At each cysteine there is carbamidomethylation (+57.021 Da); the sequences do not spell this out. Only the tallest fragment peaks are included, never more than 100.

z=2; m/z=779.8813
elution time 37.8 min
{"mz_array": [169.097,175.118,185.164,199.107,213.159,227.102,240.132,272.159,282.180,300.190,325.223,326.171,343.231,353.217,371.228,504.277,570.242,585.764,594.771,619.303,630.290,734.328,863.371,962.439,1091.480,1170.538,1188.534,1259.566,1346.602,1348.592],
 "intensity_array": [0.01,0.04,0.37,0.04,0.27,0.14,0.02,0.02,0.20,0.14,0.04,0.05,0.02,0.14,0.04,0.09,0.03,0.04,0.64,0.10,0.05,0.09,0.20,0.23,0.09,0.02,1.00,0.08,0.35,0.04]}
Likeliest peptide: LVSAPEVEDDSLER
Probability: 99%
Modifications: none | Calculated monoisotopic mass: 1557.7522 Da | Mass error: -2.7 ppm | Protein: ATP-dependent RNA helicase DHX8 (DHX8, Q14562) | Precursor neutral mass: 1557.748 Da
Fragment ions:
internal-AP	169.097
y1	175.118
a2	185.164
internal-PE-28	199.107
b2	213.159
internal-PE	227.102
b3-18	282.180
b3	300.190
internal-PEV	326.171
a4	343.231
b4-18	353.217
b4	371.228
y4	504.277
internal-PEVED	570.242
y10-18^2	585.764
y10^2	594.771
y5	619.303
y11^2	630.290
y6	734.328
y7	863.371
y8	962.439
y9	1091.480
y10	1188.534
y11	1259.566
y12	1346.602

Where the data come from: The biological source of the sample is Homo sapiens. Fragmentation: HCD.